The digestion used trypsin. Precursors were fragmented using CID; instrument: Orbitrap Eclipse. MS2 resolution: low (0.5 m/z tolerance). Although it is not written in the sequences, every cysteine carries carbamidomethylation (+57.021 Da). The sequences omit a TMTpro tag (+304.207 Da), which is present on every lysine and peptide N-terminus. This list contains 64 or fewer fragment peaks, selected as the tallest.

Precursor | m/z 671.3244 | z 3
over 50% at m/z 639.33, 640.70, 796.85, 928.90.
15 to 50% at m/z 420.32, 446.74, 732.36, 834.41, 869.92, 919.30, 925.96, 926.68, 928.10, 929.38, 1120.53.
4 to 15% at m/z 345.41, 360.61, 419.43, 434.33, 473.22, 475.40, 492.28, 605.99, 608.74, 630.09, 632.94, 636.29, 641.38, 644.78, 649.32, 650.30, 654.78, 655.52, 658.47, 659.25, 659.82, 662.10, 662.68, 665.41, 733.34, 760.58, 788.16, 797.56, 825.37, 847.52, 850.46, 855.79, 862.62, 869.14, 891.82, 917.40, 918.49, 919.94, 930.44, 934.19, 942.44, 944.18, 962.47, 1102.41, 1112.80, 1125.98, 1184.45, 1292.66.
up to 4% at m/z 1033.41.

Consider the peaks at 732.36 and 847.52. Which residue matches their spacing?
Observed difference: 115.16. Matching residue: aspartate (D). Residue mass: 115.03.

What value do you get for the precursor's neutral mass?
2010.951 Da = 3 × (m/z − 1.00728).

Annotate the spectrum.
345.41	y3
732.36	y7
847.52	y8
934.19	y9
1033.41	y10
1120.53	y11
1292.66	y13
796.85	y16^2
420.32	b1
446.74	b6^2
640.70	b10^2
834.41	b14^2
869.92	b15^2
919.30	b16^2
962.47	b7-17
788.16	y16-18^2 or y16-17^2
733.34	y7 M+1

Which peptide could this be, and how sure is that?
DSGRGDSVSDNGSEAVR (confident, 99%)